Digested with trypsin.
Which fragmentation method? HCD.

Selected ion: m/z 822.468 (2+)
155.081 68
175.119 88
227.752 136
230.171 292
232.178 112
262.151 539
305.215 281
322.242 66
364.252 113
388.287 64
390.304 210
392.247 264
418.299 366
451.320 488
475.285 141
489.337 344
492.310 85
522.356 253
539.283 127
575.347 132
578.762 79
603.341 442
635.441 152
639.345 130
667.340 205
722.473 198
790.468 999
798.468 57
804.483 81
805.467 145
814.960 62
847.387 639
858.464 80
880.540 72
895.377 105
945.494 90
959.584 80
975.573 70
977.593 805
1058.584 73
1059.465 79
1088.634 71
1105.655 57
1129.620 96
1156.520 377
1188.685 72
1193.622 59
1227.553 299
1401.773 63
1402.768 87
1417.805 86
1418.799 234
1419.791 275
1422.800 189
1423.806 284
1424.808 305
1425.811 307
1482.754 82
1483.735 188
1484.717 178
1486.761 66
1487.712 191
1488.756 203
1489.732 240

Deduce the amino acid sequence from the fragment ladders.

The precursor ion at m/z 822.468 carries charge 2+, so its neutral mass is 1642.921 Da.

y fragments, read from the C-terminus, starting with one water and one proton (19.018):
y1 451.320: +432.302 = K(+304.21)
y2 522.356: +71.036 = A
y3 635.441: +113.085 = L/I
y4 722.473: +87.032 = S
y6 880.540: +158.067 = maybe A + S, or G + T; order not shown
y7 977.593: +97.053 = P
y8 1105.655: +128.062 = Q
MH+ minus the last y ion: 538.27 = maybe M(+15.99) + S, after taking off the terminal +304.21; order not shown

Here is the b series, read from the N-terminus and starting from a proton (1.007):
b1 392.247: +391.240 = S with the terminal +304.21
b2 539.283: +147.036 = M(+15.99)
b3 667.340: +128.057 = Q
b 1193.622: +526.282 = an unread stretch
Step from the last b ion to MH+ less water: 432.30 = K(+304.21)

Result: [TMTpro]-SM[Oxidation]QP[gap 158.067]SLAK[TMTpro], incomplete where a mass is shown. Leu and Ile weigh the same, so both are written L.

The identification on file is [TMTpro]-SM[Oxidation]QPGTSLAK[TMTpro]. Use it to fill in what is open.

- GT: calculated 158.069, observed 158.067
Whole peptide: calculated 1642.921 Da, measured 1642.921.

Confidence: 0.99
Peaks accounted for: 305.215: tag ion; 364.252: a1; 392.247: b1; 451.320: y1; 475.285: b2-CH4SO; 522.356: y2; 539.283: b2; 603.341: b3-CH4SO; 635.441: y3; 639.345: a3; 667.340: b3; 722.473: y4; 790.468: precursor-CH4SO²⁺; 858.464: b6-CH4SO; 880.540: y6; 945.494: b7-CH4SO; 959.584: y7-H2O; 977.593: y7; 1058.584: b8-CH4SO; 1088.634: y8-NH3; 1105.655: y8; 1129.620: b9-CH4SO; 1188.685: y9-CH4SO; 1193.622: b9